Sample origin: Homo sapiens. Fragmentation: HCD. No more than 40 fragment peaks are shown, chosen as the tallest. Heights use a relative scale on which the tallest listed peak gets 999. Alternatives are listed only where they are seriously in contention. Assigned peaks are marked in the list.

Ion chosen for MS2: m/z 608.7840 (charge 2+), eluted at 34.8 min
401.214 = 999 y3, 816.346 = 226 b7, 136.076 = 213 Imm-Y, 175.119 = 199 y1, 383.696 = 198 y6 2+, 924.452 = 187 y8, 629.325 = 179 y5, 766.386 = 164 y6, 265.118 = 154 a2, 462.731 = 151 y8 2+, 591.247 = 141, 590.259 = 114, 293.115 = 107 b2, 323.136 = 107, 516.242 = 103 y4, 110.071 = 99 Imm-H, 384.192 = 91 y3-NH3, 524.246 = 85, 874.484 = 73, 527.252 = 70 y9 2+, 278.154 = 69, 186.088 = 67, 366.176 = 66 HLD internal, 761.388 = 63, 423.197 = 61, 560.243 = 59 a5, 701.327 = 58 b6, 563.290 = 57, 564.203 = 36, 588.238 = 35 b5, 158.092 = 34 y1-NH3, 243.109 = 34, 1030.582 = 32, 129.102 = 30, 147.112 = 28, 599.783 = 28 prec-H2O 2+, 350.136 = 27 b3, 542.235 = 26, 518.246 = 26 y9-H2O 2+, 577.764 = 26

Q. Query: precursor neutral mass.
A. The value is 1215.553 Da, the product of (m/z − 1.00728) and 2.

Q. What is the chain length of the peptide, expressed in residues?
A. A total of 10 residues.

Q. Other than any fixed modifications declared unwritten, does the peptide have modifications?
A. Nope.

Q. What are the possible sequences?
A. YEGTHLDPER, probability 99%

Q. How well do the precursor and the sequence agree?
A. Theoretical m/z = 608.7833, thus error = +1.2 ppm.

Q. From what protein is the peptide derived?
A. Cytochrome c oxidase assembly protein COX20, mitochondrial (COX20, Q5RI15), residues 101 to 110.